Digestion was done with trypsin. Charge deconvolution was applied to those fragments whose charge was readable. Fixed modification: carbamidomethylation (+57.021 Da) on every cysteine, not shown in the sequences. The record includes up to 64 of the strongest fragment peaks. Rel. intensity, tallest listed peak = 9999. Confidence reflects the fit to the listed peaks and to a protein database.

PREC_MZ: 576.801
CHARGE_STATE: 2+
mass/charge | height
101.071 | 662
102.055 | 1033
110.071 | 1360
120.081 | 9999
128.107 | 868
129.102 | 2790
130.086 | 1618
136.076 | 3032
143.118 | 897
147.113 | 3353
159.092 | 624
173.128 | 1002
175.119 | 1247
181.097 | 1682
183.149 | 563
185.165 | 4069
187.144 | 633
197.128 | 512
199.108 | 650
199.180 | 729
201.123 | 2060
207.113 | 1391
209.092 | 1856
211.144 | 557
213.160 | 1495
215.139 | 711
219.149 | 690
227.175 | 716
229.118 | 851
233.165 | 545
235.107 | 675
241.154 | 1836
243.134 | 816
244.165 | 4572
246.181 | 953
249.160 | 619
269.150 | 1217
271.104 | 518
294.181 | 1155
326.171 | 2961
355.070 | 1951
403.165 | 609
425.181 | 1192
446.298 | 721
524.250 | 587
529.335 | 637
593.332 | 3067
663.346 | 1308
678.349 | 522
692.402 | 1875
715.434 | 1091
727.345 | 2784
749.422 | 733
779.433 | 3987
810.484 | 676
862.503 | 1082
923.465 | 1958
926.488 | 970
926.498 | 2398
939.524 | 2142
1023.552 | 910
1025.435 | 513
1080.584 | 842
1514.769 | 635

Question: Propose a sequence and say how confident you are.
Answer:
#1 EPFSVM[Oxidation]SLVK, confident, 99%

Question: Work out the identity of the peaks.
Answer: 147.113 y1 +K, 246.181 y2 +V, 446.298 y4 +SL, 593.332 y5 +M[Oxidation], 692.402 y6 +V, 779.433 y7 +S, 926.498 y8 +F, 1023.552 y9 +P, 129.102 y1-18, 130.086 y1-17, 529.335 y5-64, 715.434 y7-64, 862.503 y8-64, 209.092 b2-18, 102.055 a1, 199.108 a2, 120.081 F immonium

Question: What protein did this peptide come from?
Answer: ER membrane protein complex subunit 7 homolog (LOC104223172, A0A1U7VYJ7, Nicotiana sylvestris), residues 147 to 156 (shared; other genes: 1).

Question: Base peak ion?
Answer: Ion F immonium is the peak at m/z 120.081: the immonium ion of phenylalanine.